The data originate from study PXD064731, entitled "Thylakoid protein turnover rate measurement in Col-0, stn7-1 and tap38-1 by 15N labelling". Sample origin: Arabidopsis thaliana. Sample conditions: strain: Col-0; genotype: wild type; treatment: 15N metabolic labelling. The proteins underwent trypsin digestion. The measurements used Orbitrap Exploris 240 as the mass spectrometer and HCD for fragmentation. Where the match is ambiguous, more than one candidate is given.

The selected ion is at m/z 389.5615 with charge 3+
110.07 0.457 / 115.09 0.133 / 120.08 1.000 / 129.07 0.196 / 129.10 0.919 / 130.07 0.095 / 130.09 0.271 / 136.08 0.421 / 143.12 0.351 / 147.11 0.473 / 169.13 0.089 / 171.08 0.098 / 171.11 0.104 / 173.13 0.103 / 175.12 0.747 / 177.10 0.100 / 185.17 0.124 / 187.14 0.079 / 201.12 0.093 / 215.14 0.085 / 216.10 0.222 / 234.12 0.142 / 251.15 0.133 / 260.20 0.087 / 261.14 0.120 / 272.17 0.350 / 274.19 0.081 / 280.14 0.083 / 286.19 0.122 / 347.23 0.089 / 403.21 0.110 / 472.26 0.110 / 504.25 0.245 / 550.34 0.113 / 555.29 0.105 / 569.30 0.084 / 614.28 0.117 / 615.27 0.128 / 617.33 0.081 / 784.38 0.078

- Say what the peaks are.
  [(175.12, "y1+ +R"), (403.21, "y3+ +NN"), (504.25, "y4+ +T"), (617.33, "y5+ +L"), (251.15, "b2+ +LH"), (550.34, "b5+ +SLV"), (110.07, "imm H")]

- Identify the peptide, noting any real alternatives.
  LHSLVLTNNR
Confidence: 0.99
Competing matches: none

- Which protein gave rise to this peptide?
  U2 small nuclear ribonucleoprotein A' (U2A', P43333), residues 90 to 99; the same sequence is also encoded elsewhere (other genes: 2).